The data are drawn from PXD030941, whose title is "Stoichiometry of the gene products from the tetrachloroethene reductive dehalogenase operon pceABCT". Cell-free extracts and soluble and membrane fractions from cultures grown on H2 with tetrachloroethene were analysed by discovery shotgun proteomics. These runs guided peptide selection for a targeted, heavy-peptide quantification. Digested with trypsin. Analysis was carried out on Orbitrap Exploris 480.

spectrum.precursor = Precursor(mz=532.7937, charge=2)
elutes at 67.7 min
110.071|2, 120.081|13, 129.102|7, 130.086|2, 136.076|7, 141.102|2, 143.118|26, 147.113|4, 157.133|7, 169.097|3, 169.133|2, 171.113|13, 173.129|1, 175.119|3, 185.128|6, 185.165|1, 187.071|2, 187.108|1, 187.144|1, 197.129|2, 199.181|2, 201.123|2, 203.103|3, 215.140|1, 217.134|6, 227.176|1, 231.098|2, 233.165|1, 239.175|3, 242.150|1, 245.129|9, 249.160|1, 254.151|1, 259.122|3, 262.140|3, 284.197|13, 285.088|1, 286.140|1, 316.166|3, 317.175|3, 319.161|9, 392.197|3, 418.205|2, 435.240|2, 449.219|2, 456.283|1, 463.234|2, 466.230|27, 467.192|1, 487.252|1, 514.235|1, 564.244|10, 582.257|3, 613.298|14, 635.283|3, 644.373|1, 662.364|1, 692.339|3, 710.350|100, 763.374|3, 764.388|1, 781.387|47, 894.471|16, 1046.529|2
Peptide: GLIAPFFGDK (prob. 99%)
Modifications: none | Formula: C52H77N11O13 | Calculated monoisotopic mass: 1063.5702 Da | Bonds covered: 8 of 9 | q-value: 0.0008 | Residues the ladder does not order: G1-L2
Identified fragments:
- immonium F, 120.081
- y1-H2O, 129.102
- y1-NH3, 130.086
- internal AP-CO, 141.102
- a2, 143.118
- y1, 147.113
- internal IA-CO, 157.133
- internal AP, 169.097
- b2, 171.113
- internal IA, 185.128
- internal LI-CO, 199.181
- internal PF-CO, 217.134
- internal LI, 227.176
- internal PF, 245.129
- y2, 262.140
- b3, 284.197
- internal APF, 316.166
- y3, 319.161
- internal PFF, 392.197
- internal PFFG, 449.219
- internal APFF, 463.234
- y4, 466.230
- internal FFGD, 467.192
- internal PFFGD, 564.244
- y5, 613.298
- y6-H2O, 692.339
- y6, 710.350
- y7-H2O, 763.374
- y7, 781.387
- y8, 894.471